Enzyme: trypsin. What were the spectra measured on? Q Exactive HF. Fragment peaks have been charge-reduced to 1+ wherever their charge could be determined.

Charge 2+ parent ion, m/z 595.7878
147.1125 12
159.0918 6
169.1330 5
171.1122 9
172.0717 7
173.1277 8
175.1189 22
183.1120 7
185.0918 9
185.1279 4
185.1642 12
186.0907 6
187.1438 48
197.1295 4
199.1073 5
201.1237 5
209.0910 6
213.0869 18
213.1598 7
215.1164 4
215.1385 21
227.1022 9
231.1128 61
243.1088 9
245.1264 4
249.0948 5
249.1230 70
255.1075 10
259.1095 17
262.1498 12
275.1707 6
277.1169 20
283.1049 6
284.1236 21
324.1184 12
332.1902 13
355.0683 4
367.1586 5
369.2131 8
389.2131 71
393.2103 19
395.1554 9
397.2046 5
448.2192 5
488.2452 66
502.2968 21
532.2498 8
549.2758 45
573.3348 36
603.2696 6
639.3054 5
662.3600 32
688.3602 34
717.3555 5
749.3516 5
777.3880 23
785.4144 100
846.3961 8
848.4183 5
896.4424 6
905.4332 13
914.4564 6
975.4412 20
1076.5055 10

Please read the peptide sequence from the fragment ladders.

Precursor m/z 595.7878, charge 2+, neutral mass 1189.561 Da.

y ladder as read from the C-terminus, with water plus a proton (19.018) as the base:
y1 147.1125: +128.0947 = K
y? 275.1707: +128.0582 = a gap, perhaps Q, or A + G
y? 332.1902: +57.0195 = G
y? 389.2131: +57.0229 = G
y? 502.2968: +113.0837 = L/I
y? 573.3348: +71.0380 = A
y? 688.3602: +115.0254 = D
y? 785.4144: +97.0542 = P
y? 914.4564: +129.0420 = E
Remaining mass between the last y ion and MH+: 276.11 = a gap, perhaps E + F

From these steps alone: [276.11 Da]EPDALGG[128.0582 Da]K. Mass does not tell L from I, so L stands for either.

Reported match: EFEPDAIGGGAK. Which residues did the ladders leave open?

Gap 276.11 -> EF (276.111)
Gap 128.0582 -> GA (128.059)
Peptide mass: 1189.562 Da (calculated).

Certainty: almost certain, 99%
Peaks accounted for:
147.11	y1
171.11	internal IG
172.07	internal GGG
185.09	internal PD-28
185.13	internal AI
199.11	internal EP-28
201.12	y2-17
209.09	internal EP-18
213.09	internal PD
227.10	internal EP
243.11	internal GGGA
249.12	a2
259.11	b2-18
275.17	y3
277.12	b2
284.12	internal PDA
332.19	y4
389.21	y5
393.21	y9^2
397.20	internal PDAI
502.30	y6
573.33	y7
688.36	y8
785.41	y9
896.44	y10-18
914.46	y10